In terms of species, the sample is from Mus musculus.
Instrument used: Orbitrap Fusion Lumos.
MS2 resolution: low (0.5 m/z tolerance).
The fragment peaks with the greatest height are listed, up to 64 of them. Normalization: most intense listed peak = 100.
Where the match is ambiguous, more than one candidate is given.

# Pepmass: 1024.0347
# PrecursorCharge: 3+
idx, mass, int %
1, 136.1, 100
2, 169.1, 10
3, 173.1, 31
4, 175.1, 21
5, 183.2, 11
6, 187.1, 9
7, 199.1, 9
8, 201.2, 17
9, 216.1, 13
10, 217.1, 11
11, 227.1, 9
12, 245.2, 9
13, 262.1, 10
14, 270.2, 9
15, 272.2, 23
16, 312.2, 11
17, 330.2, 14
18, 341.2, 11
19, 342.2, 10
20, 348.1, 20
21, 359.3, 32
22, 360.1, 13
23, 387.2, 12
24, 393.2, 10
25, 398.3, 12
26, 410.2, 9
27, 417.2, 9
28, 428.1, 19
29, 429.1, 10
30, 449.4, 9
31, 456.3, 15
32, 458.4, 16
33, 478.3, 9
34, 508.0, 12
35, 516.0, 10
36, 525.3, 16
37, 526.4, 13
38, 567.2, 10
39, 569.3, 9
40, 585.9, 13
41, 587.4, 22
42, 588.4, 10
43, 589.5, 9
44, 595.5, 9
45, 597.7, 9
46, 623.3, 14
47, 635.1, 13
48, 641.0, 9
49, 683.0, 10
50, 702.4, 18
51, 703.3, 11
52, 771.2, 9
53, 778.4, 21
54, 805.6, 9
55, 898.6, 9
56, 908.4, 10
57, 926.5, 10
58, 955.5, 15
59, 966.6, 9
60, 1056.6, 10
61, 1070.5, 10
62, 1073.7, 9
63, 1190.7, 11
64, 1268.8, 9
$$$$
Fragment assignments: -
Hits: none found
Measured neutral mass: 3069.082 Da